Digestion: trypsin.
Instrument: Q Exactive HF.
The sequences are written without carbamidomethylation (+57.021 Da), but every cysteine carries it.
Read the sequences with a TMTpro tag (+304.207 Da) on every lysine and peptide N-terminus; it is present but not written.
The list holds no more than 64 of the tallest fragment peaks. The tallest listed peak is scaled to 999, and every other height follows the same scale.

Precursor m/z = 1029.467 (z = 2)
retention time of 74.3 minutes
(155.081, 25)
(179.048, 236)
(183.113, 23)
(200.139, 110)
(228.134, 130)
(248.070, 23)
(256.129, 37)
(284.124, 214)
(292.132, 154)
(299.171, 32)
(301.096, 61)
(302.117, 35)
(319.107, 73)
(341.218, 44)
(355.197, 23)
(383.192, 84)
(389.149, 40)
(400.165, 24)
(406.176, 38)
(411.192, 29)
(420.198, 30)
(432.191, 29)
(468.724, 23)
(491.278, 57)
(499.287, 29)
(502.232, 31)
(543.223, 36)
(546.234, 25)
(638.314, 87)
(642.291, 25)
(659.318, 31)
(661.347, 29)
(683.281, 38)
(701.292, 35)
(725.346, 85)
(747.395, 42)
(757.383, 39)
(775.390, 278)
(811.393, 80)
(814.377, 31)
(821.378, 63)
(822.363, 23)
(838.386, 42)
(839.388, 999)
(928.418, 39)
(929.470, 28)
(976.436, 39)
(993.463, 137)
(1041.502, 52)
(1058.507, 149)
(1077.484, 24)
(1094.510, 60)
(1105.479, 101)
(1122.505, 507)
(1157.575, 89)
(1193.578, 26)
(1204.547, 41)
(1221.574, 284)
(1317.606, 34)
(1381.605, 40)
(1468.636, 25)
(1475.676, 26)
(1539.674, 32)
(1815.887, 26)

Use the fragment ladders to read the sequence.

At charge 2+, a precursor m/z of 1029.467 gives a neutral mass of 2056.919 Da.

y-ion ladder, read starting at the C-terminus, from H2O plus a proton (19.018):
y1 179.048: +160.030 = C(+57.02)
y2 292.132: +113.084 = L/I
y3 406.176: +114.044 = N
MH+ - last y ion: 1651.75 = residues left unassigned

b series read N-terminus first; origin at a proton (1.007):
b ion 491.278: +490.271 = a gap (could be W, or A + D, or E + G, after taking off the terminal +304.21, in either order)
b ion 638.314: +147.036 = M(+15.99)
b ion 725.346: +87.032 = S
b ion 839.388: +114.042 = N
b ion 993.463: +154.075 = a gap (could be G + P, in either order)
b ion 1122.505: +129.042 = E
b ion 1221.574: +99.069 = V
b ion 1381.605: +160.031 = C(+57.02)
b ion 1468.636: +87.031 = S
b ion 1539.674: +71.038 = A

b 1539.674 plus y 406.176 differs from the neutral mass plus two protons by 113.08 = L/I

Result: <gap 490.271>M(ox)SN<gap 154.075>EVCSALNLC, incomplete where a mass is shown. I and L are not distinguished.

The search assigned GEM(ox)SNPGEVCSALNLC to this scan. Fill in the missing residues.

490.271 Da is (tmtpro)-GE, whose residues add up to 490.271.
154.075 Da is PG, whose residues add up to 154.074.
Its calculated mass is 2056.919 Da, and the precursor gives 2056.919.

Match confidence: 99%
Interpreted peaks:
- y1+ +C, 179.048
- y2+ +L, 292.132
- y3+ +N, 406.176
- b2+ +GE, 491.278
- b3+ +M(ox), 638.314
- b4+ +S, 725.346
- b5+ +N, 839.388
- b7+ +PG, 993.463
- b8+ +E, 1122.505
- b9+ +V, 1221.574
- b10+ +C, 1381.605
- b11+ +S, 1468.636
- b12+ +A, 1539.674
- y3-NH3+, 389.149
- y4-NH3+, 502.232
- y6-H2O+, 659.318
- b4-CH4SO+, 661.347
- b5-CH4SO+, 775.390
- b5-H2O+, 821.378
- b5-NH3+, 822.363
- b7-CH4SO+, 929.470
- b7-NH3+, 976.436
- b8-CH4SO+, 1058.507
- b8-NH3+, 1105.479
- b9-CH4SO+, 1157.575
- b9-NH3+, 1204.547
- b10-CH4SO+, 1317.606
- b12-CH4SO+, 1475.676
- b15-CH4SO+, 1815.887
- a5+, 811.393
- a8+, 1094.510
- a9+, 1193.578
- internal PG, 155.081
- internal LN-CO, 200.139
- internal LN, 228.134
- internal CS, 248.070
- internal PGE, 284.124
- internal ALN, 299.171
- internal CSA-H2O, 301.096
- internal CSA, 319.107
- internal LNL, 341.218
- internal PGEV, 383.192
- internal CSAL, 432.191
- internal PGEVC, 543.223